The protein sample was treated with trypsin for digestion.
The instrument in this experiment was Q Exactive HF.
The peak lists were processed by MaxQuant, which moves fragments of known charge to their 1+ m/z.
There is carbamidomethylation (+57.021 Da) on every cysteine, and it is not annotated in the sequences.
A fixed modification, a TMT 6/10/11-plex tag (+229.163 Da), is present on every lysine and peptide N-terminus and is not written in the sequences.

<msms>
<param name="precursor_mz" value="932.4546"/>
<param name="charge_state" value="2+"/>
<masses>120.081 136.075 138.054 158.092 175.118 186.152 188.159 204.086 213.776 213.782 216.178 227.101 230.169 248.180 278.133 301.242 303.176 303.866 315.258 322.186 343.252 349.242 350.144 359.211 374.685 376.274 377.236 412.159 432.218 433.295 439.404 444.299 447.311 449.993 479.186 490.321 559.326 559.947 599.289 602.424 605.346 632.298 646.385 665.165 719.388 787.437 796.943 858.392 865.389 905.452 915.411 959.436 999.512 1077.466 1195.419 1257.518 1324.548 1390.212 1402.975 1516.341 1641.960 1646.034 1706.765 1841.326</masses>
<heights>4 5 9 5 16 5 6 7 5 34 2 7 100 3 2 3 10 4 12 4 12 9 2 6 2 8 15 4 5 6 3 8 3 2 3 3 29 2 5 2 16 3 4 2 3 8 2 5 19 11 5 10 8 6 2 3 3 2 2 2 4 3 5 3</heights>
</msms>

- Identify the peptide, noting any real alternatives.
  * ITDVEPDHEYNFR: confident

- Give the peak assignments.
  120.081  immonium F
136.075  immonium Y
158.092  y1-NH3
175.118  y1
230.169  tag ion
315.258  a1
322.186  y2
343.252  b1
350.144  internal-PDH
444.299  b2
479.186  internal-EPDH
559.326  b3
599.289  y4
787.437  b5
865.389  y6
999.512  b7
1077.466  y8

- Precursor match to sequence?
  The expected m/z is 932.4574, making the error -3.0 ppm.